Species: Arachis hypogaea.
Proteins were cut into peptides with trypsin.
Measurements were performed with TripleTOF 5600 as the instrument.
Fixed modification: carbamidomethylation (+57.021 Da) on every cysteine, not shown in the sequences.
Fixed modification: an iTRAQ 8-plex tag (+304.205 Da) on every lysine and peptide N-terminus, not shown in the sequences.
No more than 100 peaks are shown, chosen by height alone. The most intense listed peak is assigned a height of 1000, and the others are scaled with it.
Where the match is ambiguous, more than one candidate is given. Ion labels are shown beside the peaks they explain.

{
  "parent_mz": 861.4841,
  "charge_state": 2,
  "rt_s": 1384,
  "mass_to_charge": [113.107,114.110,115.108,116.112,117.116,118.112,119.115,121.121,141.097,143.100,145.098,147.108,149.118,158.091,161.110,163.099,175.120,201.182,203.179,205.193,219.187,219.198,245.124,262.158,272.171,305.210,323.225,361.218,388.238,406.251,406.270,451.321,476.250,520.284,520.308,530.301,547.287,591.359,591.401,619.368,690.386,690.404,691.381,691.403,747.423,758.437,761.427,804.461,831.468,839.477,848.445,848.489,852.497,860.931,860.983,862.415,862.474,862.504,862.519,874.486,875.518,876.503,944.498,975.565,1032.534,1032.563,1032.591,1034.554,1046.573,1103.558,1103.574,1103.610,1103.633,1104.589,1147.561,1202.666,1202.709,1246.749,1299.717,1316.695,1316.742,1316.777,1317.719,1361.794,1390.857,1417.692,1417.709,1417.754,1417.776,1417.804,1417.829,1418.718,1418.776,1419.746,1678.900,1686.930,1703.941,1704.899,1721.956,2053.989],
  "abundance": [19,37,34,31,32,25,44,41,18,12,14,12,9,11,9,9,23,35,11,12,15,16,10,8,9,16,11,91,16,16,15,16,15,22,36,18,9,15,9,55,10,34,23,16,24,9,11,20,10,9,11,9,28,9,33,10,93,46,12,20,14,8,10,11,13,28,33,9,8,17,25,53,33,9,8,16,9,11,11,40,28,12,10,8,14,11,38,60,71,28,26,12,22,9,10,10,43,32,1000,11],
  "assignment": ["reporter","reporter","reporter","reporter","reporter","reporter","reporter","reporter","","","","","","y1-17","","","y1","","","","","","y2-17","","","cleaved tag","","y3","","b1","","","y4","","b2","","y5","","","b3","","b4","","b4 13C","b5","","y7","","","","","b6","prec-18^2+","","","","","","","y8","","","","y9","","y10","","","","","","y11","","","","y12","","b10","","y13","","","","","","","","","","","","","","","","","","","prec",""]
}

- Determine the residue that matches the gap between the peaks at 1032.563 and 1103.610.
  Between the peaks lies a gap of 71.047, matching alanine (A), for which the residue mass is 71.037.

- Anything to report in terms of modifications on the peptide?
  Modifications to report: none.

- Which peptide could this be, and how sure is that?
  TNVAGTLTLADVSR (confidence 99%)

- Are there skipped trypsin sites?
  Zero.

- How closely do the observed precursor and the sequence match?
  With a calculated m/z of 861.4886, the error comes to -5.2 ppm.

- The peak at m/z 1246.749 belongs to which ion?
  Ion: b10. m/z: 1246.749. Corresponds to the first 10 residues (TNVAGTLTLA), charge 1+.

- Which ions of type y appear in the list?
  y1, y3, y4, y5, y7, y8, y9, y10, y11, y12 and y13.